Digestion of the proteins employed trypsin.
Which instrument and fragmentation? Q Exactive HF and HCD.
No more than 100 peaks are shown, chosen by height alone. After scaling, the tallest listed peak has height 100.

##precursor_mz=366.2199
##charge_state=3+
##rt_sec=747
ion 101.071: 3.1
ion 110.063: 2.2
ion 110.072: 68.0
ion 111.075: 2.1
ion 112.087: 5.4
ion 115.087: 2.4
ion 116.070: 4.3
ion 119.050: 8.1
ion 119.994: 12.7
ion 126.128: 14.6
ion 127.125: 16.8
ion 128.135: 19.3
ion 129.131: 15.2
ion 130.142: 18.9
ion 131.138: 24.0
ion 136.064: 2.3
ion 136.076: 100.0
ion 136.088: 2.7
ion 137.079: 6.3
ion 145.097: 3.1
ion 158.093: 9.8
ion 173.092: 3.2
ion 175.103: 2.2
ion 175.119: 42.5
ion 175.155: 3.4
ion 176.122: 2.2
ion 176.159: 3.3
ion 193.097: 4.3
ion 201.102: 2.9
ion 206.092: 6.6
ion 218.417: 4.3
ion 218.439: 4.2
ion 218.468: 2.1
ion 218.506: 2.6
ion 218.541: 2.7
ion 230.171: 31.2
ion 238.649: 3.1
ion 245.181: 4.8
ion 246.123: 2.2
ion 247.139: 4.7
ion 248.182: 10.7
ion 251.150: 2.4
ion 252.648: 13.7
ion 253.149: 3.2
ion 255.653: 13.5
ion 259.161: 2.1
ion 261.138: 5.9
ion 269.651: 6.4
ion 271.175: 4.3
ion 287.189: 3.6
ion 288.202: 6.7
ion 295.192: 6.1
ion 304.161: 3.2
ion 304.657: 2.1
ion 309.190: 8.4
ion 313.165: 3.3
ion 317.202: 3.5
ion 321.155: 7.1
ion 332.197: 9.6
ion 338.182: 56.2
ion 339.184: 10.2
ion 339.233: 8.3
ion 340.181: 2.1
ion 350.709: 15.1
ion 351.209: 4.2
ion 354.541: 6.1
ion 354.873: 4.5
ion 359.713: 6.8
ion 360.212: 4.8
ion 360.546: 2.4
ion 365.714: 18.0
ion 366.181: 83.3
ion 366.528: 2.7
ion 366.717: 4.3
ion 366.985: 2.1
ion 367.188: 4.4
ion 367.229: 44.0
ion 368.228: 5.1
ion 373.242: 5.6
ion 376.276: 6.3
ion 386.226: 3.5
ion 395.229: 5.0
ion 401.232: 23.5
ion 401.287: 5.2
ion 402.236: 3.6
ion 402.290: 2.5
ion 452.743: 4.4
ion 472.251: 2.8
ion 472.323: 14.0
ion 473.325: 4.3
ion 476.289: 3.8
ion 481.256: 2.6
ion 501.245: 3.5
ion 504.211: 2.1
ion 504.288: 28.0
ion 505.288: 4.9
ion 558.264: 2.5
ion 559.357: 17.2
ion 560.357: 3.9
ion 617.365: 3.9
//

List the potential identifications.
(tmt)-GNHSALLR - 99%

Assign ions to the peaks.
imm. H: 110.072
imm. H M+1: 111.075
imm. R-NH3: 112.087
reporter: 126.128
reporter: 127.125
reporter: 128.135
reporter: 129.131
reporter: 130.142
reporter: 131.138
y1-NH3: 158.093
y1: 175.119
y1 M+1: 176.122
intact tag: 230.171
b3-NH3++: 261.138
b3++: 269.651
y2-NH3: 271.175
b1: 287.189
y2: 288.202
b4-H2O++: 304.161
b4-NH3++: 304.657
b4++: 313.165
a2: 373.242
b2: 401.232
y3: 401.287
b2 M+1: 402.236
y3 M+1: 402.290
y4: 472.323
y4 M+1: 473.325
y5: 559.357
y5 M+1: 560.357

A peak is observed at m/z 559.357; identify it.
What appears at m/z 559.357 is y5, namely the last 5 residues (SALLR), charge 1+.

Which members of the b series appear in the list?
b1, b2, b3 and b4.